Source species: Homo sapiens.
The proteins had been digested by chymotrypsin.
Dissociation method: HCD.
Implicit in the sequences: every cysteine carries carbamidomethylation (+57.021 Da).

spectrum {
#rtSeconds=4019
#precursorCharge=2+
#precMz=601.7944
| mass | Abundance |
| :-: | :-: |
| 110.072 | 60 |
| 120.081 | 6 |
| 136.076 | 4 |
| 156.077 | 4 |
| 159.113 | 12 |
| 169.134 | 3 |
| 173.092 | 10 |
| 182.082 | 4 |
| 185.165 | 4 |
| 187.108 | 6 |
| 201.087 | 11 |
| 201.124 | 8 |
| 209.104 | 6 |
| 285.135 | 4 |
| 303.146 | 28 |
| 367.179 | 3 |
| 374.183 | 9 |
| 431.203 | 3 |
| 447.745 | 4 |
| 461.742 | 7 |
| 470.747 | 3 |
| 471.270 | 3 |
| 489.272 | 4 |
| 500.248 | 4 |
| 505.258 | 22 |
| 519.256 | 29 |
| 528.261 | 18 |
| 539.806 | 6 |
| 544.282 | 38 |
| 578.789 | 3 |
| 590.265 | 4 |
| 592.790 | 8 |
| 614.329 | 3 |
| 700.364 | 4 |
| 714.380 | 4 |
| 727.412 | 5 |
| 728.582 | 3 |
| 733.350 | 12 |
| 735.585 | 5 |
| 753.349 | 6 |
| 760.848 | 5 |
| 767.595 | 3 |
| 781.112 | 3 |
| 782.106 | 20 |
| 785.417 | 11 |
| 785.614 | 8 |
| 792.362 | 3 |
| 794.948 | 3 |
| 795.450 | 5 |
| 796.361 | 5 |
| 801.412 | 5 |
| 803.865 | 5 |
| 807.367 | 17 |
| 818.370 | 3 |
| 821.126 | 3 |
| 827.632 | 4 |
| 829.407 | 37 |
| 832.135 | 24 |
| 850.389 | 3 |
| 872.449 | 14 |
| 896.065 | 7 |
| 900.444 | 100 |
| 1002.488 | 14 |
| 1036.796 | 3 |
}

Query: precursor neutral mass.
1201.574 Da, found by subtracting 1.00728 from the m/z and multiplying the difference by 2.

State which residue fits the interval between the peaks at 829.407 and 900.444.
Delta = 71.037; match: alanine (A) (residue mass 71.037).

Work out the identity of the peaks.
b8 = 900.444; Imm-H = 110.072; y9^2 = 544.282; b7 = 829.407; b9^2 = 519.256; y2 = 303.146; a8 = 872.449; internal EA = 201.087; internal EA-CO = 173.092; y3 = 374.183; precursor-H2O^2 = 592.790; a2 = 201.124; Imm-F = 120.081; internal AH = 209.104; a7 = 801.412; y2-H2O = 285.135; b6 = 700.364; b4 = 500.248; y5 = 590.265; y7 = 818.370

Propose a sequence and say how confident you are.
1) DLRDLSEAHF	secure, 99%

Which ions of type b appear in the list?
b4, b6, b7, b8 and b9.